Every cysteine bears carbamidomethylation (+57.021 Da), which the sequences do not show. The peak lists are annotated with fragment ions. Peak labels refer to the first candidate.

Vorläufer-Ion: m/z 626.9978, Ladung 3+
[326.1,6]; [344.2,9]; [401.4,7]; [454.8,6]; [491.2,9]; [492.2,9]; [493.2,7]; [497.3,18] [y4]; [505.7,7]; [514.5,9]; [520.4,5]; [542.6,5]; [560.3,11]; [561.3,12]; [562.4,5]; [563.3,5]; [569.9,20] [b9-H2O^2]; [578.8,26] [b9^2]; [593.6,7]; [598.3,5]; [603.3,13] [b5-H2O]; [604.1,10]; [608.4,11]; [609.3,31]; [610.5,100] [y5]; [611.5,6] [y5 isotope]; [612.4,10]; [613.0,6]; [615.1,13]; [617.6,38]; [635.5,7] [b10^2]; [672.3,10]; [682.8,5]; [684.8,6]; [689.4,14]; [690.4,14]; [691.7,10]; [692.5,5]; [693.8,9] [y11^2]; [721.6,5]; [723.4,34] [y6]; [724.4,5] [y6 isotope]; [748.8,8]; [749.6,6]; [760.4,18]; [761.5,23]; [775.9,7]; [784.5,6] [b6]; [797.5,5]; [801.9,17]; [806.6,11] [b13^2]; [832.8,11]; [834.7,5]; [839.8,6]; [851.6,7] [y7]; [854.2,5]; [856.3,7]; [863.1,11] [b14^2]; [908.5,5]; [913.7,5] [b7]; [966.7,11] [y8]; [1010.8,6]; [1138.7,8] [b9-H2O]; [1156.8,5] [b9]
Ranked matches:
1. EK(+8)VQQYEDQIINDLK(+8) - secure
Molecular formula: C69[13C]12H131N17[15N]4O29
Precursor error: +0.5 ppm
Explained intensity: 41%
Protein match: Putative dipeptidase SAV1751 (SAV1751, Q7A2R1)
Taxon: Staphylococcus aureus

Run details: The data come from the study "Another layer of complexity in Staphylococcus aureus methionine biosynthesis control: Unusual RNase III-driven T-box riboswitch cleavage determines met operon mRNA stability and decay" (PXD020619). The sample derives from Staphylococcus aureus subsp. aureus str. Newman. Digestion protease: trypsin. Ion dissociation was performed by CID. MS2 resolution: low (0.5 m/z tolerance).